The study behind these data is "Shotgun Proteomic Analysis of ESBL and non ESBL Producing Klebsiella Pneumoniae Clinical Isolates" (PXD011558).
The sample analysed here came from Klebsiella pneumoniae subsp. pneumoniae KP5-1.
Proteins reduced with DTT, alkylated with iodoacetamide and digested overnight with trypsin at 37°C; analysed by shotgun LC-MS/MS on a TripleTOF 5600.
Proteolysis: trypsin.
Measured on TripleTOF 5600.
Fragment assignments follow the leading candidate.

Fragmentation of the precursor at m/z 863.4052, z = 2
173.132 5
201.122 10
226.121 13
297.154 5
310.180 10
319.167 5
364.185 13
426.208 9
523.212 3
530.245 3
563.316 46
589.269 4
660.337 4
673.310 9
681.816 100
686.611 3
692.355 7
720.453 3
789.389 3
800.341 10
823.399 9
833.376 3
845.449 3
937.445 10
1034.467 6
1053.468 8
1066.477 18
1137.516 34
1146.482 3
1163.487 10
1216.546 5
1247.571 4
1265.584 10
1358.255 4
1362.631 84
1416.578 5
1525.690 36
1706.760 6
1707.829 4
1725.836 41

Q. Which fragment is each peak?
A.
- 173.13: a2
- 201.12: b2
- 226.12: PQ internal
- 297.15: PQA internal
- 310.18: y2
- 364.19: b3
- 563.32: y5
- 660.34: b6
- 673.31: y12-NH3(2+)
- 681.82: y12(2+)
- 692.36: y6
- 789.39: b7
- 823.40: y7
- 937.45: y8
- 1034.47: b9
- 1066.48: y9
- 1137.52: y10
- 1146.48: b10-NH3
- 1163.49: b10
- 1247.57: y11-H2O
- 1265.58: y11
- 1362.63: y12
- 1525.69: y13

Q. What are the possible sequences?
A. SLYPQAENMEPGVYK (near certain, 99%)

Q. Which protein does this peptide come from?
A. 5-hydroxyisourate hydrolase (hiuH_1, A0A377ZCM2), residues 68 to 82 (not unique: other genes encoding it, 3).